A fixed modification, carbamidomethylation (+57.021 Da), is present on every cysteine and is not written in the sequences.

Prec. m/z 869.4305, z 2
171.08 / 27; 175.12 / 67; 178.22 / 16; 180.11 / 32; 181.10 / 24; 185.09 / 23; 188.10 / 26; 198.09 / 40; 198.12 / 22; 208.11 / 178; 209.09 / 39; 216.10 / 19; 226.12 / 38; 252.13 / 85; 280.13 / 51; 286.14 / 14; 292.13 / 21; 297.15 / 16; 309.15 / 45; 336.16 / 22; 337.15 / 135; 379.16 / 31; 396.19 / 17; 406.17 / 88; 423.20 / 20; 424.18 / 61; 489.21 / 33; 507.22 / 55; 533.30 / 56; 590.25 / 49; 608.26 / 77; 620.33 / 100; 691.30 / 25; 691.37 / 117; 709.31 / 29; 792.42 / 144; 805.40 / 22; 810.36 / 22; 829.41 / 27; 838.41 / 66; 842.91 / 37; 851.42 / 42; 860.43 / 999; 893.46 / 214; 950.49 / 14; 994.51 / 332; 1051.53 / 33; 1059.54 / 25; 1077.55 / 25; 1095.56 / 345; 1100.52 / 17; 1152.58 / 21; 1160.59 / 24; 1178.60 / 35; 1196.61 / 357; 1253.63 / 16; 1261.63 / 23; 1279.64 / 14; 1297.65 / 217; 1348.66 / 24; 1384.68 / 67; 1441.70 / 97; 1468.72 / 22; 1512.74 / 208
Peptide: QPAGSTTTTTTASGTTVR
P(correct): 99%
Modified residues: none | Formula: C69H120N22O30 | Mass error: -4.4 ppm | Bonds covered: 14 of 17 | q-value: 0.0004 | Species: Flavobacterium johnsoniae | Neutral mass: 1736.846 Da | Cleavage: one end was not made by the enzyme | Order not shown by the fragments: G14-V17
Matched peaks:
171.08 / 27 ?; 175.12 / 67 y1; 178.22 / 16 ?; 180.11 / 32 ?; 181.10 / 24 ?; 185.09 / 23 ?; 188.10 / 26 ?; 198.09 / 40 internal AGS-H2O; 198.12 / 22 a2; 208.11 / 178 b2-H2O; 209.09 / 39 b2-NH3; 216.10 / 19 internal AGS; 226.12 / 38 b2; 252.13 / 85 ?; 280.13 / 51 b3-NH3; 286.14 / 14 ?; 292.13 / 21 ?; 297.15 / 16 b3; 309.15 / 45 ?; 336.16 / 22 b4-H2O; 337.15 / 135 b4-NH3; 379.16 / 31 ?; 396.19 / 17 ?; 406.17 / 88 ?; 423.20 / 20 b5-H2O; 424.18 / 61 b5-NH3; 489.21 / 33 ?; 507.22 / 55 ?; 533.30 / 56 y5; 590.25 / 49 ?; 608.26 / 77 ?; 620.33 / 100 y6; 691.30 / 25 ?; 691.37 / 117 y7; 709.31 / 29 ?; 792.42 / 144 y8; 805.40 / 22 y17^2; 810.36 / 22 ?; 829.41 / 27 ?; 838.41 / 66 ?; 842.91 / 37 ?; 851.42 / 42 ?; 860.43 / 999 precursor-H2O^2; 893.46 / 214 y9; 950.49 / 14 ?; 994.51 / 332 y10; 1051.53 / 33 ?; 1059.54 / 25 ?; 1077.55 / 25 y11-H2O; 1095.56 / 345 y11; 1100.52 / 17 b12-H2O; 1152.58 / 21 ?; 1160.59 / 24 ?; 1178.60 / 35 y12-H2O; 1196.61 / 357 y12; 1253.63 / 16 ?; 1261.63 / 23 ?; 1279.64 / 14 y13-H2O; 1297.65 / 217 y13; 1348.66 / 24 ?; 1384.68 / 67 y14; 1441.70 / 97 y15; 1468.72 / 22 ?; 1512.74 / 208 y16

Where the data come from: Organism of origin: Flavobacterium johnsoniae UW101. Conditions of this sample: strain: UW101; extract: SDS-PAGE gel bands, trypsin digest. Proteolytic enzyme: trypsin. Spectrometer: Orbitrap Fusion Lumos.